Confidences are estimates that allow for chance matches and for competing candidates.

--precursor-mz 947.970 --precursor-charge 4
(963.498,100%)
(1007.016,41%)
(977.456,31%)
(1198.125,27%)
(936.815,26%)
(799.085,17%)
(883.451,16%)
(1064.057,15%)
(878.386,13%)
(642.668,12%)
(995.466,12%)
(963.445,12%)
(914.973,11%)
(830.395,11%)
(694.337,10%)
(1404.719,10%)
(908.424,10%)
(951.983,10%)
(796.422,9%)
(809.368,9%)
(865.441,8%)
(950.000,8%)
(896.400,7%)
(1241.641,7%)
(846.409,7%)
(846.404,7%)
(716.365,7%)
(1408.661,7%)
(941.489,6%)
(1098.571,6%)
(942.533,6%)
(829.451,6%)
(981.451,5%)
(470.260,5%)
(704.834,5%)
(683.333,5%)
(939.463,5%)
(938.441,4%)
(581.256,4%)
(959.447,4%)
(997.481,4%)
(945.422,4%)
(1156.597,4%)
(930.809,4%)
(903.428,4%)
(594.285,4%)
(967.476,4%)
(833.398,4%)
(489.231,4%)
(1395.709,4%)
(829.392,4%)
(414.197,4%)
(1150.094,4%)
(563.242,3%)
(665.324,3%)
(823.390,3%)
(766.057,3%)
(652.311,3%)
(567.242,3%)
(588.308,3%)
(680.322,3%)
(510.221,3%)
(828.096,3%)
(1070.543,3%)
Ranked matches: {"SSSFSAIDSVPASASPTALSPPPPHLMPYDHAAEIIK": "90%"}
Modified residues: none
Share of listed intensity explained: 50%
Cleavages seen: 10 of 36
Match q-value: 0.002
Species: Arabidopsis thaliana
Precursor neutral mass: 3787.851 Da
Specificity: one end was not made by the enzyme
Order not shown by the fragments: S1-S5, D8-V10, P11-A14, P16-L19, P22-M27, P28-K37
Fragment ions: 1156.597 (y10) | 914.973 (y16 2+) | 963.498 (y17 2+ +P) | 642.668 (y17 3+) | 1007.016 (y18 2+ +S) | 1198.125 (y22 2+) | 799.085 (y22 3+) | 1241.641 (y23 2+ +S) | 828.096 (y23 3+) | 1404.719 (y27 2+) | 936.815 (y27 3+) | 1098.571 (y32 3+) | 567.242 (b6) | 680.322 (b7 +I) | 981.451 (b10 +DSV) | 1395.709 (y27-H2O 2+) | 963.445 (b10-H2O) | 414.197 (internal-PASAS) | 470.260 (internal-PTALS)

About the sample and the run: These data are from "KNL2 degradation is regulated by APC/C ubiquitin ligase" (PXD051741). Biological source: Arabidopsis thaliana. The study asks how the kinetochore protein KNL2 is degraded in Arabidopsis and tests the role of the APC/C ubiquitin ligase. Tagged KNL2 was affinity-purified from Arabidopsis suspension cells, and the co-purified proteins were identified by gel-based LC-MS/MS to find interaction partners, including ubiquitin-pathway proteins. The sample: extract: IgG bead affinity purification, in-gel tryptic digest. Enzyme used for proteolysis: trypsin. Run on maXis.